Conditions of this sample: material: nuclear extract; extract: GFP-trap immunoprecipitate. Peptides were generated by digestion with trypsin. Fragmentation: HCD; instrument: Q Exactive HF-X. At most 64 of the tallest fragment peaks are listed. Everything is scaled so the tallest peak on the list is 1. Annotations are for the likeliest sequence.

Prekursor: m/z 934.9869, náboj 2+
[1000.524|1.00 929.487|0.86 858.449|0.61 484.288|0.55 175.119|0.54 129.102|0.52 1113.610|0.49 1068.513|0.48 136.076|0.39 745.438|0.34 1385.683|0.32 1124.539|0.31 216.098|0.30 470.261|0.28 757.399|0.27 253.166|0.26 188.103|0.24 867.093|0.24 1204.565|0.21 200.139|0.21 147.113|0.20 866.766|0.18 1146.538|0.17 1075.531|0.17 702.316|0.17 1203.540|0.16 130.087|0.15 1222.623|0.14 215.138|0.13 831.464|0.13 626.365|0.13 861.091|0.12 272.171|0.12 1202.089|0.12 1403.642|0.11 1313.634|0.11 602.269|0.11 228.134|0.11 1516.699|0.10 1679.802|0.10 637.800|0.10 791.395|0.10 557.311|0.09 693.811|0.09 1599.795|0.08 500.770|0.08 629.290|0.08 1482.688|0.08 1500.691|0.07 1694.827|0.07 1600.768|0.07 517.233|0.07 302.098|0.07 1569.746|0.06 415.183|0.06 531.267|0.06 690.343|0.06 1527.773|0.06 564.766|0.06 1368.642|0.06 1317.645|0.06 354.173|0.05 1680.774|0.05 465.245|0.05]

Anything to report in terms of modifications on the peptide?
No modification to report.

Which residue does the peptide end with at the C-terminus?
Arginine, i.e. R.

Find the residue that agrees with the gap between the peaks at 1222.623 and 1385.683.
The spacing comes out at 163.060. That corresponds to tyrosine (Y), residue mass 163.063.

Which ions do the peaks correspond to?
136.08 is imm Y; 175.12 is y1; 253.17 is b2-NH3; 484.29 is b4; 531.27 is y9-NH3++; 745.44 is y6; 791.40 is b7; 1124.54 is b10; 1204.57 is b11-NH3; 1222.62 is y11; 1368.64 is b12; 1385.68 is y12; 1482.69 is b13; 1500.69 is y13; 1599.80 is y14; 1694.83 is b15

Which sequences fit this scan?
LRVDYSGGFEPFNVLR (prob. 99%)

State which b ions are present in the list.
b4, b7, b10, b12, b13 and b15.

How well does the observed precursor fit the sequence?
Error in ppm: +0.6 (calculated m/z 934.9863).

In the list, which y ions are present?
y1, y6, y11, y12, y13 and y14.

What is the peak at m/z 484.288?
It is b4 at m/z 484.288: the first 4 residues (LRVD), charge 1+.